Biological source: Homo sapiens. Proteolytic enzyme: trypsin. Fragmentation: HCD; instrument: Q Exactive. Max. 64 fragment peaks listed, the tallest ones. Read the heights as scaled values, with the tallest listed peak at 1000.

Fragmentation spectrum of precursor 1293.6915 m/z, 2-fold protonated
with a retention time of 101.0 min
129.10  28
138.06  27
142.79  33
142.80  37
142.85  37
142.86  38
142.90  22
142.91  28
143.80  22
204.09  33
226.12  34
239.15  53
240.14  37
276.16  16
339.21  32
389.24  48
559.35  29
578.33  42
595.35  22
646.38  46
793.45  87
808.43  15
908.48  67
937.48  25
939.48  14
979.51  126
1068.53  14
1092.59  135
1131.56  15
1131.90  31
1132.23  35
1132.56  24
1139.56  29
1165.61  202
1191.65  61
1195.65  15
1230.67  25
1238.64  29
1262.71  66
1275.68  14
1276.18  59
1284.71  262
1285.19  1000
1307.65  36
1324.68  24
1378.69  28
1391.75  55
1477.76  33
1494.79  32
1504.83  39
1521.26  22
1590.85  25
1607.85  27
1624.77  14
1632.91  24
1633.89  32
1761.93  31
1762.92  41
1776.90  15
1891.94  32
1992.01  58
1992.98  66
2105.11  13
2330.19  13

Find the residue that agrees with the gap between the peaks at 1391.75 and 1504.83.
The difference is 113.08, which corresponds to leucine or isoleucine (L/I), residue mass 113.08.

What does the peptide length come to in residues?
The peptide has 23 residues.

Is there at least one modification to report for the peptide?
No reportable modification.

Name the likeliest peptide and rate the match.
QKPQITEEQLEAVIADFSGLLEK 99%

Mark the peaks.
y1-18 at 129.10 | int PQ at 226.12 | b2-18 at 239.15 | b2-17 at 240.14 | y2 at 276.16 | int PQI at 339.21 | y3 at 389.24 | y5 at 559.35 | b5-17 at 578.33 | b5 at 595.35 | y6 at 646.38 | y7 at 793.45 | b7-17 at 808.43 | y8 at 908.48 | b8-17 at 937.48 | y9 at 979.51 | y10 at 1092.59 | y21(2+) at 1165.61 | y11 at 1191.65 | b10 at 1195.65 | y12 at 1262.71 | parent-18(2+) at 1284.71 | parent-17(2+) at 1285.19 | b11-17 at 1307.65 | b11 at 1324.68 | b12-17 at 1378.69 | y13 at 1391.75 | b13-17 at 1477.76 | b13 at 1494.79 | y14 at 1504.83 | b14-17 at 1590.85 | b14 at 1607.85 | y15 at 1632.91 | y16 at 1761.93 | y16 isotope at 1762.92 | b16-17 at 1776.90 | y18 at 1992.01 | y19 at 2105.11 | y21 at 2330.19